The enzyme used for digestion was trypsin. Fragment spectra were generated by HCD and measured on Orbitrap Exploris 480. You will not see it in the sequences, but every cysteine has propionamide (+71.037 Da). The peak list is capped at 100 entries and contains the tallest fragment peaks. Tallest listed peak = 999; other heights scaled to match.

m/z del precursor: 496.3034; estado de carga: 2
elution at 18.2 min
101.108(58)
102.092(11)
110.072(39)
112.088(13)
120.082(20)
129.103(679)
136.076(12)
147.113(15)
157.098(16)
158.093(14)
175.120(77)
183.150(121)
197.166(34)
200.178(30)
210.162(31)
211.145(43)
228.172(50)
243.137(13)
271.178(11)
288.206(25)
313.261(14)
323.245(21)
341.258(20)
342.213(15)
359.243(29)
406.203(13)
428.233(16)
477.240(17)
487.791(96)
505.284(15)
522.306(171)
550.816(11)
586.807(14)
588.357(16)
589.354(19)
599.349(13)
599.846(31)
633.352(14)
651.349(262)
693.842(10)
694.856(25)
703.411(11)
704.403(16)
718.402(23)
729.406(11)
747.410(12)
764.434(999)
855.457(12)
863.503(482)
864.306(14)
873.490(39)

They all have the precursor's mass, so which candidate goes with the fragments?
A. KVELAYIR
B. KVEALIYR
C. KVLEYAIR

Pick C, KVLEYAIR. Count the b and y ions that match: 7 for A, 4 for B and 10 for C.

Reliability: 99%
Peak labels: 175.120 y_1; 288.206 y_2; 359.243 y_3; 522.306 y_4; 651.349 y_5; 764.434 y_6; 863.503 y_7; 228.172 b_2; 341.258 b_3; 704.403 b_6; 158.093 y_1-NH3; 271.178 y_2-NH3; 342.213 y_3-NH3; 505.284 y_4-NH3; 747.410 y_6-NH3; 210.162 b_2-H2O; 211.145 b_2-NH3; 323.245 b_3-H2O; 101.108 a_1; 200.178 a_2; 313.261 a_3; 487.791 prec-NH3^2; 243.137 internal LE; 477.240 internal LEYA; 112.088 immonium R-NH3; 136.076 immonium Y